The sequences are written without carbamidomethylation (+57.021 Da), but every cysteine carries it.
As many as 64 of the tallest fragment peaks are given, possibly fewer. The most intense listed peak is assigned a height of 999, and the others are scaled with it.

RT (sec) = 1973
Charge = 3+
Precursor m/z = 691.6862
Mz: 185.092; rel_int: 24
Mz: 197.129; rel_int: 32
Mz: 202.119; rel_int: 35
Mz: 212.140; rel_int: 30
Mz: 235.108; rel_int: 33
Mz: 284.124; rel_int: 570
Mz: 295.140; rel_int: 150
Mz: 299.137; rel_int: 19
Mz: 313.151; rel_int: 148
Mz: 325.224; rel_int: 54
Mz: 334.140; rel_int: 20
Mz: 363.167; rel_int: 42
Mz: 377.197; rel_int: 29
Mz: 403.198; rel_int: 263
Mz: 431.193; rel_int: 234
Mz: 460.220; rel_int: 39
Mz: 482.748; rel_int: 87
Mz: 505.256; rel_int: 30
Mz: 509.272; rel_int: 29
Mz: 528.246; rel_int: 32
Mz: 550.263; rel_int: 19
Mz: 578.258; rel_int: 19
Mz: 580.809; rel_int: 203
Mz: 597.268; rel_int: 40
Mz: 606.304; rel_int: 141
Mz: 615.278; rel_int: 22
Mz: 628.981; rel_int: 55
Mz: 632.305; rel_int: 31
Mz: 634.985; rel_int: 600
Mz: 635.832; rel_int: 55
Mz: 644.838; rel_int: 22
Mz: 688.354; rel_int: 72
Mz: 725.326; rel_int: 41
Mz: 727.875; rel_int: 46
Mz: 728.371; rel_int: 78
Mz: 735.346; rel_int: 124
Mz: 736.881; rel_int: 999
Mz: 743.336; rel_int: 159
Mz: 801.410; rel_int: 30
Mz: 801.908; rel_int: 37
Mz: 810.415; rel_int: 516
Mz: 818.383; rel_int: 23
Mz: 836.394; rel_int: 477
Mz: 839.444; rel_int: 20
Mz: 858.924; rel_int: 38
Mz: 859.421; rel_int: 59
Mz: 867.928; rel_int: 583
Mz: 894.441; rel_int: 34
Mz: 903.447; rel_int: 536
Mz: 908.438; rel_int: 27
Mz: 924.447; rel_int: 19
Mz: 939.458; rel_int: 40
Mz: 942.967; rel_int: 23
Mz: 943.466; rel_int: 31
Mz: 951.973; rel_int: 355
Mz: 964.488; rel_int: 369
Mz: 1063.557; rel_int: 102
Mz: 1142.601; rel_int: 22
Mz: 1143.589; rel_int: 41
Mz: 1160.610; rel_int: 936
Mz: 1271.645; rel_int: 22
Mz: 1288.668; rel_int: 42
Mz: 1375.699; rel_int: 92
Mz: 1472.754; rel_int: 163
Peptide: AVPADFPSQPVKTETQAMR [confident, 99%]
Elemental formula: C90H145N25O29S; Calculated mass: 2072.0361 Da; Bonds covered: 15 of 18; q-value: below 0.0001; Protein match: Mitochondrial intermembrane space import and assembly protein 40 (CTHT_0064920, G0SG38); Protein's organism: Chaetomium thermophilum; Precursor neutral mass: 2072.037 Da; Stretches of unproven order: A1-V2, A17-R19
Peak annotations: 736.881 y13^2+ | 1160.610 y10 | 634.985 y17^3+ | 867.928 y15^2+ | 284.124 int(PAD) | 903.447 y16^2+ | 810.415 y14^2+ | 836.394 y7 | 964.488 y8 | 951.973 y17^2+ | 431.193 int(PADF) | 580.809 y10^2+ | 1472.754 y13 | 295.140 y5-17^2+ | 313.151 int(PSQ) | 606.304 y5 | 735.346 y6 | 1063.557 y9 | 1375.699 y12 | 482.748 y8^2+ | 728.371 y13-17^2+ | 688.354 y12^2+ | 859.421 y15-17^2+ | 635.832 y11-18^2+ | 325.224 int(PVK) | 727.875 y13-18^2+ | 1288.668 y11 | 1143.589 y10-17 | 460.220 int(FPSQ) | 858.924 y15-18^2+ | 801.908 y14-17^2+ | 894.441 y16-18^2+ | 528.246 int(PADFP) | 197.129 int(VP) | 943.466 y17-17^2+ | 505.256 y4 | 801.410 y14-18^2+ | 509.272 int(PSQPV) | 377.197 y3 | 185.092 int(PS) | 942.967 y17-18^2+ | 818.383 y7-18 | 615.278 int(PADFPS) | 644.838 y11^2+ | 1142.601 y10-18 | 1271.645 y11-17 | 334.140 int(ADF)

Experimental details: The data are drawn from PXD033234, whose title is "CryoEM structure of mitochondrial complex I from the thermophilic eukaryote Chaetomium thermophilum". The sample analysed here came from Thermochaetoides thermophila. Sample details: material: purified mitochondrial complex I. Digested with trypsin. Measured on Orbitrap Fusion Lumos (HCD).